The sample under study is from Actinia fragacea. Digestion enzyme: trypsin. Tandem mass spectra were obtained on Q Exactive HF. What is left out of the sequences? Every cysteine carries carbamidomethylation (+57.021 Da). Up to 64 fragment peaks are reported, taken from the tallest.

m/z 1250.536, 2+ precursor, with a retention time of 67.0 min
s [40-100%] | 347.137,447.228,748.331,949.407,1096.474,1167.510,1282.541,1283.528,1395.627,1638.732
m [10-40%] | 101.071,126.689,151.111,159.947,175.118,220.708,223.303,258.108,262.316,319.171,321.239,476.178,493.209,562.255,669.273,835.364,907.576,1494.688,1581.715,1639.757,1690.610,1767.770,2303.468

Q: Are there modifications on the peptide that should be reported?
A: Yes. Modification list: oxidation on M1.

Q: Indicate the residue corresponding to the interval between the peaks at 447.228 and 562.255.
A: The gap is 115.027, which matches aspartate (D), residue mass 115.027.

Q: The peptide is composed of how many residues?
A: The peptide has 22 residues.

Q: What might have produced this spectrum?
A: {"M(+15.99)AQEQEEGSVLDAFNSWDQSGR": "high"}

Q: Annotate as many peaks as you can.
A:
  1395.627 y12
  1282.541 y11
  1167.510 y10
  949.407 y8
  347.137 b3
  447.228 y4
  748.331 y6
  1096.474 y9
  1638.732 y15
  1494.688 y13
  835.364 y7
  1767.770 y16
  476.178 b4
  101.071 Q immonium
  562.255 y5
  1581.715 y14
  258.108 QE internal
  175.118 y1
  319.171 y3

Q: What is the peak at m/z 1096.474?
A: For m/z 1096.474, the assignment is y9: the last 9 residues (FNSWDQSGR), charge 1+.

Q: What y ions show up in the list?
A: y1, y3, y4, y5, y6, y7, y8, y9, y10, y11, y12, y13, y14, y15 and y16.

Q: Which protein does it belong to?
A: Calmodulin-like protein 12 (LOC116305655, A0A6P8IVY0, Actinia tenebrosa), residues 79 to 100.